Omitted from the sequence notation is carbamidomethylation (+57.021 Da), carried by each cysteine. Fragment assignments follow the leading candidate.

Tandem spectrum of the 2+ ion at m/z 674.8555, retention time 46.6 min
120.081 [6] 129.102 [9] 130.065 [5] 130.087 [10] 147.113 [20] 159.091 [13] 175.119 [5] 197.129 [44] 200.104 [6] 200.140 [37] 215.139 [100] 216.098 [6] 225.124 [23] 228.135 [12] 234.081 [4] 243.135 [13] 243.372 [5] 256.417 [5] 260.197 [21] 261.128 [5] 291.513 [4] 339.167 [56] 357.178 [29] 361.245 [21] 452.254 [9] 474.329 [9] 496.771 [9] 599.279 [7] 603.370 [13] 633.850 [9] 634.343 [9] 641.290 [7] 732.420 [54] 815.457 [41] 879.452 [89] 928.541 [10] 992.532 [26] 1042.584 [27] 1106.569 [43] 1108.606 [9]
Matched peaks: 147.113 y(1), 260.197 y(2), 361.245 y(3), 474.329 y(4), 603.370 y(5), 732.420 y(6), 879.452 y(7), 992.532 y(8), 496.771 y(8)^2+, 1106.569 y(9), 243.135 b(2), 357.178 b(3), 129.102 y(1)-18, 130.087 y(1)-17, 815.457 y(7)-64, 928.541 y(8)-64, 1042.584 y(9)-64, 225.124 b(2)-18, 339.167 b(3)-18, 452.254 b(4)-18, 599.279 b(5)-18, 215.139 a(2), 200.140 internal-IN-28, 228.135 internal-IN, 261.128 internal-LM[Oxidation]
Call: EINLM[Oxidation]EELTLK
Conf.: 99%
Mods: oxidation on M5
Molecular formula: C58H101N13O21S
Precursor error: +0.7 ppm
Cleavages seen: 9 of 10
Species: Homo sapiens
Neutral mass: 1347.696 Da

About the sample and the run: Biological source: Homo sapiens. The fragmentation method was HCD.